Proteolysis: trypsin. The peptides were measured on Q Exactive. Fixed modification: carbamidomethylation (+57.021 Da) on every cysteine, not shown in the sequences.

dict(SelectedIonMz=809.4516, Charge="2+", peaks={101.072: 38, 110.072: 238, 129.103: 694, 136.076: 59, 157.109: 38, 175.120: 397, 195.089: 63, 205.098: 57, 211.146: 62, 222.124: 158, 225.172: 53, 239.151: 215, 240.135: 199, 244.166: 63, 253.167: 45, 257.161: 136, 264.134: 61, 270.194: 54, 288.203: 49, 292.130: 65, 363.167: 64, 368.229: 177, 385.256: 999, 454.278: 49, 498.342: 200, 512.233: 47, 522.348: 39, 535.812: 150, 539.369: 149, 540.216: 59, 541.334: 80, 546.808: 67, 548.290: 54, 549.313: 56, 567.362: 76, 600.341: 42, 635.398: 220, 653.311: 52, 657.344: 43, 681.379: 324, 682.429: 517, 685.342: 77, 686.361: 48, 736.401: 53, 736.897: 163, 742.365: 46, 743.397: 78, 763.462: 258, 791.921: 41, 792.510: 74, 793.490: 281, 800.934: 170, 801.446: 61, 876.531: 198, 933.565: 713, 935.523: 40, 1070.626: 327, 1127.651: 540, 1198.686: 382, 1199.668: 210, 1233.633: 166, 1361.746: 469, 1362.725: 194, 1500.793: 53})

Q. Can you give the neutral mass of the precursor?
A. 1616.889 Da = 2 × (m/z − 1.00728).

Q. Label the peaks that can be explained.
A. 175.120 (y1 +R); 288.203 (y2 +L); 385.256 (y3 +P); 498.342 (y4 +L); 635.398 (y5 +H); 763.462 (y6 +Q); 876.531 (y7 +L); 933.565 (y8 +G); 1070.626 (y9 +H); 535.812 (y9++); 1127.651 (y10 +G); 1198.686 (y11 +A); 1361.746 (y12 +Y); 681.379 (y12++); 257.161 (b2 +KQ); 548.290 (b5 +YAG); 685.342 (b6 +H); 742.365 (b7 +G); 1233.633 (b11); 157.109 (y1-H2O); 270.194 (y2-H2O); 368.229 (y3-NH3); 736.897 (y13-NH3++); 239.151 (b2-H2O); 240.135 (b2-NH3); 363.167 (b7-NH3++); 657.344 (b12-NH3++); 800.934 (precursor-NH3++); 195.089 (internal GH); 211.146 (internal LP); 264.134 (internal QY-CO); 292.130 (internal QY); 101.072 (imm Q); 110.072 (imm H); 136.076 (imm Y)

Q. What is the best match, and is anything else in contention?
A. KQYAGHGLQHLPLR
ID confidence: high